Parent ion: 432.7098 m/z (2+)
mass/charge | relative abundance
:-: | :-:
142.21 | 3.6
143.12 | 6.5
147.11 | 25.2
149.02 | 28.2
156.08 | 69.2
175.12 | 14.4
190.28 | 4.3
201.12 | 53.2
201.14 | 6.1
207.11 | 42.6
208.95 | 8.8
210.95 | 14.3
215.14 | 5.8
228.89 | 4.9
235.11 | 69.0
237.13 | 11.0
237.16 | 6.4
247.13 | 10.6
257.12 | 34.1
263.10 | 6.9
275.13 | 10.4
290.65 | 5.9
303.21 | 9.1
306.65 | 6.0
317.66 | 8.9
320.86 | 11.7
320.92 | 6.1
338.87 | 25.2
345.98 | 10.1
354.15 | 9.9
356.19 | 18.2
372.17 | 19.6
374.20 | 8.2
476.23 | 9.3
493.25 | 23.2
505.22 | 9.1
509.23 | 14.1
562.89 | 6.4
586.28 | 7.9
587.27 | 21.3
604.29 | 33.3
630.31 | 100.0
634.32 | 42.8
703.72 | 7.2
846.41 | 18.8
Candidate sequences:
- SFHHVTH - 0.95
Modifications: none | Theoretical neutral mass: 863.4038 Da | Bonds covered: 5 of 6 | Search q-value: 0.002 | Protein: Transformation/transcription domain-associated protein (TRRAP, Q9Y4A5) | Species: Homo sapiens | Measured neutral mass: 863.405 Da | Specificity: one end was not made by the enzyme | Order taken from the database: S1-F2
Fragment matches: 156.08 = y(1) | 257.12 = y(2) | 356.19 = y(3) | 493.25 = y(4) | 247.13 = y(4) 2+ | 630.31 = y(5) | 235.11 = b(2) | 372.17 = b(3) | 509.23 = b(4) | 306.65 = y(5)-H2O 2+ | 354.15 = b(3)-H2O | 207.11 = a(2) | 201.12 = internal VT | 237.13 = internal HV | 275.13 = internal HH

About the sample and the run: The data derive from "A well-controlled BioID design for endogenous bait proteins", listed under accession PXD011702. Sample origin: Homo sapiens. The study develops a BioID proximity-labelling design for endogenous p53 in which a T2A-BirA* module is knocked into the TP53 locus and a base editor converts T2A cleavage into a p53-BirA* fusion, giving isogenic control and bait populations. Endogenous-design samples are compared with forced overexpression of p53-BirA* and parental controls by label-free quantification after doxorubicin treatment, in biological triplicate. Experimental condition: strain: HCT116; material: cells; treatment: doxorubicin and biotin; dose: doxorubicin 1 µM; biotin 50 µM; time: 24 h; medium: McCoy's 5A with dialyzed FBS; extract: streptavidin enrichment of biotinylated proteins. Enzyme used for proteolysis: trypsin. The instrument used was Q Exactive. Processing: isotope clusters collapsed and converted to charge 1; other peaks left as measured.